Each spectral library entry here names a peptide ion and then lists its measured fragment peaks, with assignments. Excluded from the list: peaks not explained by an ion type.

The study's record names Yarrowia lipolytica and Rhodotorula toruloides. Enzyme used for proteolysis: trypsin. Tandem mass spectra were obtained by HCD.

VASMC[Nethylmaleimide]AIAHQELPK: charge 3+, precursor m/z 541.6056
<peaks>
- 129.102:2 y_1-H2O
- 143.118:34 a_2
- 171.113:25 b_2
- 191.085:7 int(SM-CO)
- 201.069:5 int(SM-H2O)
- 219.079:3 int(SM)
- 226.155:5 y_2-H2O
- 244.165:29 y_2
- 258.145:4 b_3
- 272.106:3 int(C[Nethylmaleimide]A-CO)
- 300.101:3 int(C[Nethylmaleimide]A)
- 357.250:5 y_3
- 447.137:4 int(SMC[Nethylmaleimide])
- 468.270:2 y_8^2+
- 486.292:3 y_4
- 503.788:5 y_9^2+
- 518.174:6 int(ASMC[Nethylmaleimide])
- 535.603:9 parent-H2O^3+
- 614.351:6 y_5
- 617.816:32 y_10^2+
- 683.336:18 y_11^2+
- 726.852:100 y_12^2+
- 751.409:14 y_6
- 753.366:13 y_13-H2O^2+
- 762.370:61 y_13^2+
- 822.445:25 y_7
- 935.530:10 y_8
- 1006.566:9 y_9
- 1234.620:9 y_10
</peaks>
Estimated confidence: 0.99

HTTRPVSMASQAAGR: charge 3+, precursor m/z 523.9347
<peaks>
- 110.070:31 imm(H)
- 175.118:3 y_1
- 239.113:5 b_2
- 303.176:3 y_3
- 374.214:8 y_4
- 446.727:3 b_8-H2O^2+
- 455.730:5 b_8^2+
- 482.247:3 b_9-H2O^2+
- 491.248:7 b_9^2+
- 502.271:5 y_5
- 517.931:100 parent-H2O^3+
- 534.769:3 b_10^2+
- 589.304:10 y_6
- 660.341:8 y_7
- 666.346:28 y_13^2+
- 707.857:4 y_14-H2O^2+
- 716.870:64 y_14^2+
- 878.412:5 y_9
- 910.459:2 b_8
- 1074.537:6 y_11
</peaks>
Estimated confidence: 0.99

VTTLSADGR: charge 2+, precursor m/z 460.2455
<peaks>
- 173.127:32 a_2
- 175.119:7 y_1
- 183.112:11 b_2-H2O
- 185.091:4 int(TT-H2O)
- 187.143:19 int(TL-CO)
- 201.122:20 b_2
- 203.103:4 int(TT)
- 215.138:10 int(TL)
- 232.139:42 y_2
- 284.159:30 b_3-H2O
- 347.165:4 y_3
- 351.181:21 y_7-H2O^2+
- 418.201:13 y_4
- 505.235:81 y_5
- 618.320:39 y_6
- 719.368:100 y_7
- 820.413:24 y_8
</peaks>
Estimated confidence: 0.99

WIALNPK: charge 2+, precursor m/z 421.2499
<peaks>
- 147.113:7 y_1
- 159.092:44 imm(W)
- 226.155:9 y_2-H2O
- 244.166:54 y_2
- 272.176:73 a_2
- 299.172:5 int(ALN)
- 300.171:7 b_2
- 341.182:7 y_3-NH3
- 358.209:16 y_3
- 412.737:52 parent-NH3^2+
- 471.292:13 y_4
- 542.330:100 y_5
- 655.414:62 y_6
</peaks>
Estimated confidence: 0.99